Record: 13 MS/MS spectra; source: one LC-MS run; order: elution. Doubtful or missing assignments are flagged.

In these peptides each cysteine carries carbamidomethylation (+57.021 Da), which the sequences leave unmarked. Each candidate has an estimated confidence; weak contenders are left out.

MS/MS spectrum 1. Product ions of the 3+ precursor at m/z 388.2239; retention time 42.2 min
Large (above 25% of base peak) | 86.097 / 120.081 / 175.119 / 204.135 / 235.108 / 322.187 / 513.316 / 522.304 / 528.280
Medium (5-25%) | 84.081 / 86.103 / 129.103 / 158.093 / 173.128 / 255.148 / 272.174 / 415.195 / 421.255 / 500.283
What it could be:
  EREIITVFR [99%]
Share of listed intensity explained: 57%
Backbone bonds with an ion: 6 of 8
Observed mass: 1161.650 Da
Annotation:
175.119: y1
322.187: y2
421.255: y3
522.304: y4
415.195: b3
528.280: b4
158.093: y1-NH3
500.283: a4
86.097: immonium L/I
120.081: immonium F

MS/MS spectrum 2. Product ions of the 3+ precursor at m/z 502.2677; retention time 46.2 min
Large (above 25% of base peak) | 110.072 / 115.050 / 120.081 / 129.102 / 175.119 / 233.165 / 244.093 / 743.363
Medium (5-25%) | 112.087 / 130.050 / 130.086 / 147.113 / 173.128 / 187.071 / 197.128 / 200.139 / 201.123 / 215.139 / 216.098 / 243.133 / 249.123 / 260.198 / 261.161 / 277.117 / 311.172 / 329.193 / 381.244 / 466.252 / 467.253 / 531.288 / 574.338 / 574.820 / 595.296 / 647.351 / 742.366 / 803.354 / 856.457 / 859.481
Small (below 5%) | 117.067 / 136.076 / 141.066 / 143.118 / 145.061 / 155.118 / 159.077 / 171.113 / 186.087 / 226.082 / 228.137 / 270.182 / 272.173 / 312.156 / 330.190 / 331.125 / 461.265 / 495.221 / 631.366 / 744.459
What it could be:
  GGELSGQDGLLFRR [90%]
Share of listed intensity explained: 40%
Backbone bonds with an ion: 6 of 13
Observed mass: 1503.781 Da
Annotation:
175.119: y1
381.244: y6 2+
531.288: y9 2+
574.820: y10 2+
631.366: y11 2+
115.050: b2
244.093: b3
461.265: y3-NH3
574.338: y4-NH3
744.459: y6-NH3
859.481: y7-NH3
226.082: b3-H2O
216.098: a3
112.087: immonium R-NH3
120.081: immonium F

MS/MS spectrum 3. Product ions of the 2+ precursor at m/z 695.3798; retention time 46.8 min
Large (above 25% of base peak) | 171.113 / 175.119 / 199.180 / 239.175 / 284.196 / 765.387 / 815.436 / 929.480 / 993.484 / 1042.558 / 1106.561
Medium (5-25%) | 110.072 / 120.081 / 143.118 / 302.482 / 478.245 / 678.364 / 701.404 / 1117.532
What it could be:
  VAIINNSSLGM(+15.99)VR [99%]
Share of listed intensity explained: 76%
Backbone bonds with an ion: 7 of 12
Observed mass: 1388.745 Da
Annotation:
175.119: y1
478.245: y4
678.364: y6
765.387: y7
993.484: y9
1106.561: y10
171.113: b2
284.196: b3
815.436: y8-CH4SO
929.480: y9-CH4SO
1042.558: y10-CH4SO
143.118: a2

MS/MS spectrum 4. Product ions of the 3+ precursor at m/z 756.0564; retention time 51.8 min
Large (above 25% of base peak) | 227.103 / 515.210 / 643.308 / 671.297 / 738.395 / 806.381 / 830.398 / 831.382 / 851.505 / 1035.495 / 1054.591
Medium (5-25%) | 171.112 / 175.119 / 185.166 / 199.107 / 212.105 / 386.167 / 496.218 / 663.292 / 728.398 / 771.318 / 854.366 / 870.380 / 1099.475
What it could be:
  KPTGIIGASTGAIGTAVM(+15.99)QSSM(+15.99)R [90%]
Share of listed intensity explained: 33%
Backbone bonds with an ion: 6 of 22
Observed mass: 2265.147 Da
Annotation:
175.119: y1
496.218: y4
771.318: y6
870.380: y7
1099.475: y10
1054.591: b12
806.381: y7-CH4SO
1035.495: y10-CH4SO

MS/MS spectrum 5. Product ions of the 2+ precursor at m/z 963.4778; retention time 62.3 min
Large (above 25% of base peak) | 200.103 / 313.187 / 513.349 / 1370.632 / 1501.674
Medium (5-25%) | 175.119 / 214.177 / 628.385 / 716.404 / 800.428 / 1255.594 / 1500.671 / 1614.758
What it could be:
  AQIIMDYYQGDDPLKR [90%]
Share of listed intensity explained: 73%
Backbone bonds with an ion: 7 of 15
Source protein: Class 1b ribonucleoside-diphosphate reductase subunit beta (nrdF, A0ACD4B3N1)
Observed mass: 1924.941 Da
Annotation:
175.119: y1
513.349: y4
628.385: y5
800.428: y7
1500.671: y12
200.103: b2
313.187: b3

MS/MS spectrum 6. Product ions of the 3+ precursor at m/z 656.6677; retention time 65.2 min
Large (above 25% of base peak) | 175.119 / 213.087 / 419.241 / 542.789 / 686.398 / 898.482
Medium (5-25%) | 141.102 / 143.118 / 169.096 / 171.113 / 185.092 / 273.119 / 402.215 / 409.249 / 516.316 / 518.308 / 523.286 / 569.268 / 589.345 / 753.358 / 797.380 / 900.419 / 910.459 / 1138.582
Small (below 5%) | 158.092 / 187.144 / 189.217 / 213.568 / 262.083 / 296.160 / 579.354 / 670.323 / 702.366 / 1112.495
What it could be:
  VAPPTINM(+15.99)TEPDPAVPFR [90%]
Share of listed intensity explained: 68%
Backbone bonds with an ion: 8 of 17
Observed mass: 1966.981 Da
Annotation:
175.119: y1
419.241: y3
518.308: y4
589.345: y5
686.398: y6
898.482: y8
171.113: b2
579.354: b6
158.092: y1-NH3
402.215: y3-NH3
143.118: a2
141.102: int. AP-CO
169.096: int. AP
185.092: int. PD-CO
213.087: int. PD
296.160: int. PPT
523.286: int. PPTIN
670.323: int. PPTINM(+15.99)

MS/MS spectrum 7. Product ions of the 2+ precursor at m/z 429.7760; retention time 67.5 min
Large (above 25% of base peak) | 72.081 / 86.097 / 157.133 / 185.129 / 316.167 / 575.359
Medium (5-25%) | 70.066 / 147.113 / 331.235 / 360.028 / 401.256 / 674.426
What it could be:
  LAVPFALK [99%]
Share of listed intensity explained: 97%
Backbone bonds with an ion: 4 of 7
Source protein: 4-hydroxy-tetrahydrodipicolinate reductase (dapB, A0AAJ5V9J9)
Observed mass: 857.537 Da
Annotation:
147.113: y1
331.235: y3
575.359: y5
674.426: y6
185.129: b2
157.133: a2
316.167: int. PFA
70.066: immonium P
72.081: immonium V
86.097: immonium L/I

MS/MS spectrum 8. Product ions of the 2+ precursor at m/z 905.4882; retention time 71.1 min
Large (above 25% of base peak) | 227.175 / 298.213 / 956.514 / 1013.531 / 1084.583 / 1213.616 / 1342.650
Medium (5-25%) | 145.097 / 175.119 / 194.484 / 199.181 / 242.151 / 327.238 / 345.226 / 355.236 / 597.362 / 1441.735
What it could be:
  LLAAVEEAGPISQADLGR [99%]
Share of listed intensity explained: 93%
Backbone bonds with an ion: 10 of 17
Observed mass: 1808.962 Da
Annotation:
175.119: y1
345.226: y3
956.514: y9
1013.531: y10
1084.583: y11
1213.616: y12
1342.650: y13
1441.735: y14
227.175: b2
298.213: b3
597.362: b6
199.181: a2
242.151: int. AAV
355.236: int. LAAV

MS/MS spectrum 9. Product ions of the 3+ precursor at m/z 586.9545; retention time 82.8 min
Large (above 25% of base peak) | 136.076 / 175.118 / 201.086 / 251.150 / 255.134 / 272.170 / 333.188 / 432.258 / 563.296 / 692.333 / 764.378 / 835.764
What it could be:
  LHWDETTLAEMVSAR [90%]
Share of listed intensity explained: 53%
Backbone bonds with an ion: 6 of 14
Observed mass: 1757.842 Da
Annotation:
175.118: y1
333.188: y3
432.258: y4
563.296: y5
692.333: y6
251.150: b2
201.086: int. AE

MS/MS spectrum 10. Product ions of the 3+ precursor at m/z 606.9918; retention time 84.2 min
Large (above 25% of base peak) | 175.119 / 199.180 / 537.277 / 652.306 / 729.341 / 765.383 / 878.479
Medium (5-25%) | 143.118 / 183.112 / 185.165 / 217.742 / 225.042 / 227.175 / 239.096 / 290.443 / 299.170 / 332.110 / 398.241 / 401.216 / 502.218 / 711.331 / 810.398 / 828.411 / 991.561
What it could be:
  QVAVSEDVILIDQYAR [99%]
Share of listed intensity explained: 84%
Backbone bonds with an ion: 9 of 15
Observed mass: 1817.954 Da
Annotation:
175.119: y1
537.277: y4
652.306: y5
765.383: y6
878.479: y7
991.561: y8
299.170: b3
398.241: b4
729.341: b7
828.411: b8
711.331: b7-H2O
810.398: b8-H2O
199.180: int. IL-CO
227.175: int. IL
332.110: int. SED

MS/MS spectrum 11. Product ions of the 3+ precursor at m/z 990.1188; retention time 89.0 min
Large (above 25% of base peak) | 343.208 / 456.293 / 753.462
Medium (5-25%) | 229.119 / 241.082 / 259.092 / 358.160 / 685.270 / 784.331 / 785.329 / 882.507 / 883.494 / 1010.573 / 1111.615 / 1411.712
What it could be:
  DIEEDTVDFTDNYDGQTQEPTVLPAR [90%]
Share of listed intensity explained: 98%
Backbone bonds with an ion: 9 of 25
Source protein: DNA gyrase subunit A (gyrA, A0ACD4B600)
Observed mass: 2967.335 Da
Annotation:
343.208: y3
456.293: y4
753.462: y7
882.507: y8
1010.573: y9
1111.615: y10
1411.712: y13
229.119: b2
358.160: b3
685.270: b6-H2O
784.331: b7-H2O
241.082: int. EE-H2O
259.092: int. EE
785.329: b7-H2O isotope

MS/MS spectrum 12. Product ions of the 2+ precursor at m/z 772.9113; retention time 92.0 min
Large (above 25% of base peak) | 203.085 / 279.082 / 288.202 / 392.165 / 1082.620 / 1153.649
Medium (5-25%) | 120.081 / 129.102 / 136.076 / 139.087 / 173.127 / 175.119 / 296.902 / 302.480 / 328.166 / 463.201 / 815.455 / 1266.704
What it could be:
  M(+15.99)MIAPAVELGLDLR [85%]
Share of listed intensity explained: 76%
Backbone bonds with an ion: 6 of 13
Observed mass: 1543.808 Da
Annotation:
175.119: y1
288.202: y2
815.455: y7
1082.620: y10
1153.649: y11
279.082: b2
392.165: b3
463.201: b4
328.166: b3-CH4SO

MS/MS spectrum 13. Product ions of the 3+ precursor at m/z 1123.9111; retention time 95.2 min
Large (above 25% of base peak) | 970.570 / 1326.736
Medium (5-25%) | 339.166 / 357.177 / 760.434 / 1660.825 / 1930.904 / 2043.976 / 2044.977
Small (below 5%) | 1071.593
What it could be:
  DAPTPEYTEATLRDEAGLLPGTTPIGGGTILSR [60%]
Observed mass: 3368.711 Da
Annotation:
760.434: y8
970.570: y10
1326.736: y14
1930.904: b18
2043.976: b19
357.177: int. PGTT
2044.977: b19 isotope

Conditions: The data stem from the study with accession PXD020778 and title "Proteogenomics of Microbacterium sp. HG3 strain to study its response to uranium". Origin (species): Microbacterium sp. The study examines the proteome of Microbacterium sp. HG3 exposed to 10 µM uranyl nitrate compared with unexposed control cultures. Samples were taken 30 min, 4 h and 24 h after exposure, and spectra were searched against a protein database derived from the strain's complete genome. Proteins were digested with trypsin. The instrument was Q Exactive HF.